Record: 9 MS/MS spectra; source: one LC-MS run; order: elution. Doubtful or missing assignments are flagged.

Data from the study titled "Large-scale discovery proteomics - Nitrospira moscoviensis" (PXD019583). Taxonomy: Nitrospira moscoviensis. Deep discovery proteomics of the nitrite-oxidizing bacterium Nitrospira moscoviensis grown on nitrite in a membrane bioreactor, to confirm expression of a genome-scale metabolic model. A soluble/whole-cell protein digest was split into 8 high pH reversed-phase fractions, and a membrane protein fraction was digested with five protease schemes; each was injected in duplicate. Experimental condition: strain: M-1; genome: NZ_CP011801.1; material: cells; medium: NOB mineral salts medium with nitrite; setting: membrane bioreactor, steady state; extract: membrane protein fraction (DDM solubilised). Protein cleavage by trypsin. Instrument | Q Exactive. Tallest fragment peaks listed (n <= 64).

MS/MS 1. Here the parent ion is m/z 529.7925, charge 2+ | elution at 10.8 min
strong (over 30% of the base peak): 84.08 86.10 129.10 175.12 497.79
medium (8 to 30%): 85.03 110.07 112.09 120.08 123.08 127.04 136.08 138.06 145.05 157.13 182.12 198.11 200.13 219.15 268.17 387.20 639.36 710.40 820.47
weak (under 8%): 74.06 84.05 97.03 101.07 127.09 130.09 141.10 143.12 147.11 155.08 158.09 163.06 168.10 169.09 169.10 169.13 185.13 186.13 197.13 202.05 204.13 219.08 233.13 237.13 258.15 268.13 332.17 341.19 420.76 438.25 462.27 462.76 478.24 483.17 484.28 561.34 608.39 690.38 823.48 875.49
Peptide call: unassigned

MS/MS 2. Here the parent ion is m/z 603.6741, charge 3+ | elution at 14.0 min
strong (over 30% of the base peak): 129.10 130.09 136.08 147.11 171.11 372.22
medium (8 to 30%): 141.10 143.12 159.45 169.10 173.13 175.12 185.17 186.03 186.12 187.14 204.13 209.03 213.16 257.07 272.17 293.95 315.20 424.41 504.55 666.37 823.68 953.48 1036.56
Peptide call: unknown

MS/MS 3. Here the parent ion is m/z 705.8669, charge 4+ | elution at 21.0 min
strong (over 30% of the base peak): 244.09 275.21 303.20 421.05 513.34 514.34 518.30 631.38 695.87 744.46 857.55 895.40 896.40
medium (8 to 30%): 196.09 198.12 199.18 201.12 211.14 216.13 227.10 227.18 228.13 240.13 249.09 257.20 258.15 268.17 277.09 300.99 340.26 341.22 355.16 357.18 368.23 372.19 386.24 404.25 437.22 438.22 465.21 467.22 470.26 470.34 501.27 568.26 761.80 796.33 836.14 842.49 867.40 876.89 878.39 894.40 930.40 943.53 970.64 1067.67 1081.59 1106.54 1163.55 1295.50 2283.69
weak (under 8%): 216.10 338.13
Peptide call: no reliable match

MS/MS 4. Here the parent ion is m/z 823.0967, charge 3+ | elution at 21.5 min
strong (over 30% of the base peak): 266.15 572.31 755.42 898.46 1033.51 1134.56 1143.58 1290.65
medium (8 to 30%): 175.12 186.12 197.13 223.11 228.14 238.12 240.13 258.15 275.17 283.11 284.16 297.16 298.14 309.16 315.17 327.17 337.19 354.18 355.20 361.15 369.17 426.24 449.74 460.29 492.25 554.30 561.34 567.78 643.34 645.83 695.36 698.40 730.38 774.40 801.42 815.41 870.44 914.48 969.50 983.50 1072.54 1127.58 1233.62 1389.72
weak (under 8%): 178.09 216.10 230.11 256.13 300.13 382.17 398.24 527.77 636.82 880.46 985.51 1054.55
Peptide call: not identified

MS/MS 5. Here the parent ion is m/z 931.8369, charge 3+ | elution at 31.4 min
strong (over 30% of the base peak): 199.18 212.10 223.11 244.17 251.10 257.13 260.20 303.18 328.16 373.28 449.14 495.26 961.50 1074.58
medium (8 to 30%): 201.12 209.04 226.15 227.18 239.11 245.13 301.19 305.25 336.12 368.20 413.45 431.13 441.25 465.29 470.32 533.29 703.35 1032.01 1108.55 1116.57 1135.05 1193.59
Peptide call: no confident match

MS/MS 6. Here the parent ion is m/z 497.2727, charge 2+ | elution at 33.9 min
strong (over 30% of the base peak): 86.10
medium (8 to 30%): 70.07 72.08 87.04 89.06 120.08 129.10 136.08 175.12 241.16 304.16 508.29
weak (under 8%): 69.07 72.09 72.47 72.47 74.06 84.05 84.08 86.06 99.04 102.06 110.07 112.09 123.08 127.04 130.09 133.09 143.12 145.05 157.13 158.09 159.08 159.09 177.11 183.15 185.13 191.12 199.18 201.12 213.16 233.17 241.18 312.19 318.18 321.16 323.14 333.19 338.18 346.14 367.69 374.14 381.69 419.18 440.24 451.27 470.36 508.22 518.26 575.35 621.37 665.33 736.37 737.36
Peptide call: unidentified

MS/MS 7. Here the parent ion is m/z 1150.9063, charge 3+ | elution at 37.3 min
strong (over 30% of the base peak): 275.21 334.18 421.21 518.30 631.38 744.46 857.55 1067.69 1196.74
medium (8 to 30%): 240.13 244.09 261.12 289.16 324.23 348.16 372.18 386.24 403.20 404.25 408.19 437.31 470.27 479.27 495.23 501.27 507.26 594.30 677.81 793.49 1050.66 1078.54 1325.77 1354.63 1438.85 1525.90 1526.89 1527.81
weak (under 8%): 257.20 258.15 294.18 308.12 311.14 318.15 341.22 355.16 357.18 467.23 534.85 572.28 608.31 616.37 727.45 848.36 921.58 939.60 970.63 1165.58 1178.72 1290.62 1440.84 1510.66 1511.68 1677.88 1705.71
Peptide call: unassigned

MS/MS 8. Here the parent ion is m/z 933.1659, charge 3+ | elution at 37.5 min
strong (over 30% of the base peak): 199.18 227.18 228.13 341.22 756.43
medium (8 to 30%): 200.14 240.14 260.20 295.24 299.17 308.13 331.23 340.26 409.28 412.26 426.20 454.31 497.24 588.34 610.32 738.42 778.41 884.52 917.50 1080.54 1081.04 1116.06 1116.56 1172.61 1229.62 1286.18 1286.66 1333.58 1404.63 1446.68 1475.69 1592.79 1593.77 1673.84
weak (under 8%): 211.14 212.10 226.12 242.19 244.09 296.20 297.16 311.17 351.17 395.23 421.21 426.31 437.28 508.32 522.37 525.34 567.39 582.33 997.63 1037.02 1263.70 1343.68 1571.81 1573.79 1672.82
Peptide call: no reliable match

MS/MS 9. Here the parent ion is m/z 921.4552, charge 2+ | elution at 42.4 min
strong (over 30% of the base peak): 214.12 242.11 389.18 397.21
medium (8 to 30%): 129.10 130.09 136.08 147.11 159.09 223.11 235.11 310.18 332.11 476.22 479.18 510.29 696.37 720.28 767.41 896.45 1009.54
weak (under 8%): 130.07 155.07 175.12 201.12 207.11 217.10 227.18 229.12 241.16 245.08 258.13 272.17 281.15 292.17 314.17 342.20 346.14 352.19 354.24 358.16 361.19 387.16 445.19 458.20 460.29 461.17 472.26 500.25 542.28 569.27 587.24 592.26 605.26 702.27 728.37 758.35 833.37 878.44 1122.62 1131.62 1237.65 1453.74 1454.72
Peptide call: not identified